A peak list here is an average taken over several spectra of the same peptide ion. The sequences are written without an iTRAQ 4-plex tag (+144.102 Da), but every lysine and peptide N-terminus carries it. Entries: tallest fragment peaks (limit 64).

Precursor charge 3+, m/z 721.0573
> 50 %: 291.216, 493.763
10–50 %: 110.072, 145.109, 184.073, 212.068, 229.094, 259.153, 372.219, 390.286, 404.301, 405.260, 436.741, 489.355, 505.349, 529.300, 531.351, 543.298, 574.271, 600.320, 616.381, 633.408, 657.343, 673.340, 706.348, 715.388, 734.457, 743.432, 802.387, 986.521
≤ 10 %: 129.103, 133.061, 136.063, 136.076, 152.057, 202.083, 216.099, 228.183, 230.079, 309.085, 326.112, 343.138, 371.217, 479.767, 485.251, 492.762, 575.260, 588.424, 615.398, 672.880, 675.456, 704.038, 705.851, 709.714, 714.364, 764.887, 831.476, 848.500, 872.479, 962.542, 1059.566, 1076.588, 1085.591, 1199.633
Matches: {"NKPDENVNNNTQTLK": "99%"}
Modified residues: only the fixed ones; Monoisotopic mass: 2160.1500 Da; Intensity explained: 65%
Matched peaks: cleaved tag 145.11; internal NT 216.10; internal NN 229.09; b1 259.15; y1 291.22; internal NNN 343.14; b4++ 372.22; y2 404.30; b5++ 436.74; b6-NH3++ 485.25; b6++ 493.76; y3 505.35; b2 531.35; b7++ 543.30; b8++ 600.32; y4-H2O 615.40; y4-NH3 616.38; y4 633.41; b9++ 657.34; b10-NH3++ 705.85; b10-NH3++ 13C 706.35; b10++ 714.36; p-NH3+++ 715.39; y5 734.46; b4 743.43; b11++ 764.89; y6-NH3 831.48; y6 848.50; b5 872.48; y7 962.54; b6 986.52; y8-NH3 1059.57; y8 1076.59; b7 1085.59; b8 1199.63

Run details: Organism: Plasmodium falciparum. How were the ions fragmented? By HCD.